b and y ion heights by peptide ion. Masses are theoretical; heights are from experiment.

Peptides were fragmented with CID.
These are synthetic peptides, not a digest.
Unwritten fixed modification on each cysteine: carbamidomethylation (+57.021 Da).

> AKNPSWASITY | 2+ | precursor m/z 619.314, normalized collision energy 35
182.081	9	y1
200.139	12	b2
283.129	76	y2
314.182	12	b3
378.195	1	b7^2
396.213	6	y3
411.235	1	b4
421.711	1	b8^2
478.253	5	b9^2
483.245	18	y4
498.267	18	b5
528.777	77	b10^2
554.282	30	y5
583.796	3	y10^2
684.346	43	b6
740.361	19	y6
755.383	41	b7
827.393	4	y7
842.416	11	b8
924.446	28	y8
955.500	100	b9
1038.489	35	y9
1056.547	33	b10

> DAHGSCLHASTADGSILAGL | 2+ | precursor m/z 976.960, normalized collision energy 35
324.130	1	b3
373.245	3	y4
381.152	1	b4
468.184	1	b5
486.329	2	y5
569.241	1	b11^2
573.361	1	y6
604.759	1	b12^2
606.815	1	y13^2
628.214	1	b6
630.382	2	y7
662.273	5	b13^2
663.357	2	y14^2
690.784	4	b14^2
734.299	18	b15^2
741.298	3	b7
743.372	1	y15^2
745.409	2	y8
786.888	1	y16^2
790.842	25	b16^2
815.399	1	y17^2
816.446	5	y9
847.384	70	b17^2
878.357	7	b8
882.902	100	b18^2
883.928	16	y18^2
911.413	43	b19^2
917.494	5	y10
919.447	8	y19^2
949.394	10	b9
1004.526	2	y11
1036.427	4	b10
1075.563	2	y12
1137.474	3	b11
1208.511	7	b12
1212.622	4	y13
1323.538	22	b13
1325.706	2	y14
1380.560	2	b14
1467.592	3	b15
1485.737	1	y15
1572.769	1	y16
1580.676	9	b16
1629.790	3	y17
1693.760	1	b17

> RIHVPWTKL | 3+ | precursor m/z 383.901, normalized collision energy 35
132.102	1	y1
181.126	1	y3^2
204.129	3	b3^2
253.664	12	b4^2
260.197	1	y2
270.192	1	b2
274.166	1	y4^2
302.190	1	b5^2
322.692	100	y5^2
361.245	2	y3
372.226	7	y6^2
395.230	1	b6^2
407.251	35	b3
440.756	1	y7^2
445.753	1	b7^2
497.298	1	y8^2
506.320	38	b4
509.801	3	b8^2
547.324	3	y4
603.373	1	b5
644.377	25	y5
743.445	1	y6
789.452	1	b6
880.504	1	y7
890.500	1	b7

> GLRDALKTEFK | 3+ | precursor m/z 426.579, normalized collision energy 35
147.113	5	y1
164.111	1	b3^2
171.113	1	b2
212.116	1	y3^2
221.624	1	b4^2
257.143	1	b5^2
262.639	2	y4^2
294.181	82	y2
313.685	2	b6^2
326.687	14	y5^2
327.214	14	b3
377.732	11	b7^2
383.229	4	y6^2
418.747	38	y7^2
423.224	1	y3
442.241	55	b4
476.261	1	y8^2
492.777	100	b9^2
513.278	13	b5
524.271	44	y4
554.311	1	y9^2
566.311	15	b10^2
626.362	65	b6
652.366	15	y5
754.457	14	b7
765.451	1	y6
836.488	1	y7
855.505	1	b8
984.547	1	b9

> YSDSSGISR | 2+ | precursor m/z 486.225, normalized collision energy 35
175.119	3	y1
251.103	33	b2
262.151	17	y2
361.177	1	y7^2
366.130	11	b3
375.235	5	y3
404.693	1	y8^2
432.257	30	y4
453.162	12	b4
519.289	26	y5
540.194	6	b5
597.215	2	b6
606.321	28	y6
710.299	7	b7
721.348	100	y7
797.331	2	b8
808.380	26	y8

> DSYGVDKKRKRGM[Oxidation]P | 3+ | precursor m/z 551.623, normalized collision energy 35
203.066	6	b2
263.106	1	y2
320.127	4	y3
366.130	1	b3
380.716	1	y6^2
383.174	1	b7^2
423.151	5	b4
444.763	7	y7^2
447.222	1	b8^2
508.811	56	y8^2
522.219	6	b5
566.324	20	y9^2
604.324	5	y5
615.859	21	y10^2
637.246	6	b6
644.369	100	y11^2
667.370	5	b11^2
695.881	4	b12^2
725.901	88	y12^2
769.399	12	b13^2
769.417	12	y13^2
888.520	1	y7
893.436	1	b8
1016.615	1	y8
1131.641	1	y9

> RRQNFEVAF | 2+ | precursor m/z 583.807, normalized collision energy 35
166.086	2	y1
237.123	8	y2
278.159	5	b4^2
313.210	4	b2
336.192	1	y3
351.693	5	b5^2
416.215	100	b6^2
441.268	2	b3
465.749	37	b7^2
501.267	40	b8^2
505.756	1	y8^2
555.311	4	b4
612.303	1	y5
702.379	1	b5
726.346	1	y6
831.422	1	b6
854.404	1	y7
930.490	1	b7
1001.528	1	b8
1010.505	2	y8

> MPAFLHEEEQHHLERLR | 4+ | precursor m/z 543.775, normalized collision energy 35
175.119	1	y1
191.787	1	y4^3
222.656	1	y3^2
229.101	1	b2
275.168	1	y6^3
287.177	1	y4^2
288.203	1	y2
300.138	1	b3
320.854	1	y7^3
349.178	1	b6^2
363.541	1	y8^3
412.248	1	y6^2
413.699	1	b7^2
444.304	1	y3
447.206	1	b4
449.569	1	y10^3
450.536	1	b11^3
478.221	1	b8^2
480.778	1	y7^2
492.583	1	y11^3
496.223	1	b12^3
538.269	1	y12^3
544.807	1	y8^2
560.290	1	b5
573.347	1	y4
575.964	1	y13^3
576.931	1	b14^3
606.771	1	b10^2
609.329	1	y9^2
624.987	4	y14^3
628.965	1	b15^3
648.666	16	y15^3
666.660	1	b16^3
673.850	1	y10^2
675.301	2	b11^2
681.017	100	y16^3
686.431	1	y5
697.349	1	b6
738.371	3	y11^2
743.830	1	b12^2
800.372	1	b13^2
806.901	2	y12^2
823.490	1	y6
826.392	1	b7
863.443	1	y13^2
864.894	1	b14^2
936.977	1	y14^2
942.944	1	b15^2
955.434	1	b8
972.495	1	y15^2
1084.477	1	b9
1217.650	1	y9

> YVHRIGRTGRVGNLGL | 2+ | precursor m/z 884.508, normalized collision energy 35
263.139	1	b2
302.207	1	y3
393.235	1	y8^2
400.198	6	b3
416.250	1	y4
443.759	2	y9^2
473.272	2	y5
492.280	1	b8^2
550.320	1	y11^2
556.299	13	b4
572.340	4	y6
598.842	5	b10^2
606.862	4	y12^2
648.376	6	b11^2
669.383	9	b5
676.887	10	b12^2
684.913	6	y13^2
726.405	13	b6
728.441	14	y7
733.908	19	b13^2
753.442	20	y14^2
785.463	25	y8
790.450	11	b14^2
818.961	100	b15^2
886.510	1	y9
983.553	1	b8
1040.575	4	b9
1042.612	3	y10
1099.633	8	y11
1196.676	5	b10
1212.717	10	y12
1295.744	1	b11
1352.766	1	b12
1368.818	1	y13
1466.809	1	b13